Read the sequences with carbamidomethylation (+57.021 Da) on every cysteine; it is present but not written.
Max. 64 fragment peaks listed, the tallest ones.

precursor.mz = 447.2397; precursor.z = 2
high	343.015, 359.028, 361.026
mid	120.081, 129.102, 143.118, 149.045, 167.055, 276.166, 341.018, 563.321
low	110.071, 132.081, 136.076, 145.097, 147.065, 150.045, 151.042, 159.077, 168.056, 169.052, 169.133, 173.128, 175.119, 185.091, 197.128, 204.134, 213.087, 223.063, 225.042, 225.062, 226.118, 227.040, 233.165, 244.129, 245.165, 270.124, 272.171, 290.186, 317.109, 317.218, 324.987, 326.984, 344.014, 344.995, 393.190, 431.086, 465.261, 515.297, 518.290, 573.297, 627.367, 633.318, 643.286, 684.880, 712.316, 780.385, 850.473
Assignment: IFDSNIGK, probability 0.90
Error: -0.7 ppm | Bonds covered: 5 of 7 | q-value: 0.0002 | Precursor neutral mass: 892.465 Da | Order taken from the database: S4-N5, G7-K8
Annotation: 204.134 (y2), 317.218 (y3), 518.290 (y5), 633.318 (y6), 780.385 (y7), 129.102 (y1-18), 233.165 (a2), 120.081 (imm(F))

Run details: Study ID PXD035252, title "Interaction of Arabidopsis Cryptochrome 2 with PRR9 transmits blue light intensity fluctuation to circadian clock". Sample species: Arabidopsis thaliana. Experimental condition: genotype: PRR9:PRR9-GFP transgenic; material: seedlings; treatment: blue light 40 µmol m-2 s-1; time: 5 h blue light from ZT0 (ZT5); medium: MS medium with 3% sucrose; extract: GFP-Trap immunoprecipitation of PRR9-GFP, on-bead trypsin digest. Protease used: trypsin. Recorded with HCD fragmentation (instrument: Orbitrap Fusion Lumos).